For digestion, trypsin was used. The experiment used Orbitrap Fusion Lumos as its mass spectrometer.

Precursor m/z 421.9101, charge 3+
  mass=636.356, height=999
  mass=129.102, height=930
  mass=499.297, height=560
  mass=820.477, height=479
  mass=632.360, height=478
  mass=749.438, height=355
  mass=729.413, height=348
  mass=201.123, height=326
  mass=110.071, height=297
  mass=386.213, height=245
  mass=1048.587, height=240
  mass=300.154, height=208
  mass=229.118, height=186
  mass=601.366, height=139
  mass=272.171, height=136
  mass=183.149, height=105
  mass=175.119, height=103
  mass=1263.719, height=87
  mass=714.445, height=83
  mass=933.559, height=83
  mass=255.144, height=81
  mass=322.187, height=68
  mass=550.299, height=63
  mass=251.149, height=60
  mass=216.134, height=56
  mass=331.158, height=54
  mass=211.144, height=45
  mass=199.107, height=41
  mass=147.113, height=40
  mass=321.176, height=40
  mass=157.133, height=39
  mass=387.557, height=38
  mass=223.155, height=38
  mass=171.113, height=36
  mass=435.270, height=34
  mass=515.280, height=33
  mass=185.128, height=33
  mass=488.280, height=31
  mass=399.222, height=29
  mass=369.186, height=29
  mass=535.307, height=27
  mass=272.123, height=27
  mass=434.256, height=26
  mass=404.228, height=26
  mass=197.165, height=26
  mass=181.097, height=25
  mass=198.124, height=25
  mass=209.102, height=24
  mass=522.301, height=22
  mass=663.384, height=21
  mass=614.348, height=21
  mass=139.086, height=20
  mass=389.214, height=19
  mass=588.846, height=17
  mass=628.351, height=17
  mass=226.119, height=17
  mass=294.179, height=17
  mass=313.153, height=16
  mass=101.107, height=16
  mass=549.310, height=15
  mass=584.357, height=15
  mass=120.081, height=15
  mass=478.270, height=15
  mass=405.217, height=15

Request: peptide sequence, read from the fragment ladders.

A neutral mass of 1262.708 Da follows from the precursor at m/z 421.9101 with charge 3+.

Series: y; read from: C-terminus; start: water plus a proton (19.018):
y1 175.119: +156.101 = R
y2 272.171: +97.052 = P
y3 386.213: +114.042 = N
y4 499.297: +113.084 = L/I
y5 636.356: +137.059 = H
y6 749.438: +113.082 = L/I
y7 820.477: +71.039 = A
y8 933.559: +113.082 = L/I
y9 1048.587: +115.028 = D
Difference between MH+ and the last y ion: 215.13 = a gap that fits K + S (order open)

Here is the b series, read from the N-terminus and starting from a proton (1.007):
b2 216.134: +215.127 = a gap that fits K + S (order open)
b3 331.158: +115.024 = D
b5 515.280: +184.122 = a gap that fits A + L/I (order open)

The steps fix <gap 215.127>DLALHLNPR, where a mass stands for residues that they leave open. L is written for L/I.

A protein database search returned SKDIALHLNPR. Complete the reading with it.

215.127: SK, 215.127 by calculation
Total: 1262.710 Da calculated, 1262.708 Da from the precursor.

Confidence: very strong
Identified fragments: {"101.107": "imm(K)", "110.071": "imm(H)", "157.133": "internal IA-CO", "175.119": "y1", "185.128": "internal IA", "198.124": "b2-H2O", "199.107": "b2-NH3", "201.123": "internal DI-CO", "216.134": "b2", "223.155": "internal LH-CO", "229.118": "internal DI", "251.149": "internal LH", "255.144": "y2-NH3", "272.171": "y2", "300.154": "internal DIA", "313.153": "b3-H2O", "322.187": "internal ALH", "331.158": "b3", "369.186": "y3-NH3", "386.213": "y3", "435.270": "internal IALH", "499.297": "y4", "515.280": "b5", "588.846": "y10²⁺", "632.360": "p²⁺", "636.356": "y5", "749.438": "y6", "820.477": "y7", "933.559": "y8", "1048.587": "y9", "1263.719": "p"}